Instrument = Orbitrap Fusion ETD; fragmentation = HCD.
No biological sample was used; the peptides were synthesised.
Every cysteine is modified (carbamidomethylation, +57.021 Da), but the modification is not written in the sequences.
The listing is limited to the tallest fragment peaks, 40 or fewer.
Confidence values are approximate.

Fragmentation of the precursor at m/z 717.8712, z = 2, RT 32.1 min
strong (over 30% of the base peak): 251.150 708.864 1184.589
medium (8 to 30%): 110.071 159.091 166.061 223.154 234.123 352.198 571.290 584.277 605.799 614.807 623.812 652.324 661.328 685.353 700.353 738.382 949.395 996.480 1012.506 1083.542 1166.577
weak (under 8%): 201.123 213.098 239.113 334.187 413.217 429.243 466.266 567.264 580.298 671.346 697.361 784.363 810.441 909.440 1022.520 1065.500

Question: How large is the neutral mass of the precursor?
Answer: 1433.728 Da, calculated as (m/z − 1.00728) × 2.

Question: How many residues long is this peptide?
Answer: Residue count: 14.

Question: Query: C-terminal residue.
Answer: Glycine [G].

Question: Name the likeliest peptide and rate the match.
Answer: {"LHTASDLLGNHSLG": "99%"}

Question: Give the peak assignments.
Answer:
mz,ion
110.071,imm. H
201.123,internal SL
223.154,a2
239.113,internal HT
251.150,b2
334.187,b3-H2O
352.198,b3
413.217,y4
571.290,b11-H2O++
580.298,b11++
584.277,y6
614.807,b12-H2O++
623.812,b12++
652.324,y13-H2O++
661.328,y13++
671.346,b13-H2O++
697.361,y7
708.864,p-H2O++
738.382,b7
810.441,y8
1012.506,y10
1022.520,b10
1083.542,y11
1166.577,y12-H2O
1184.589,y12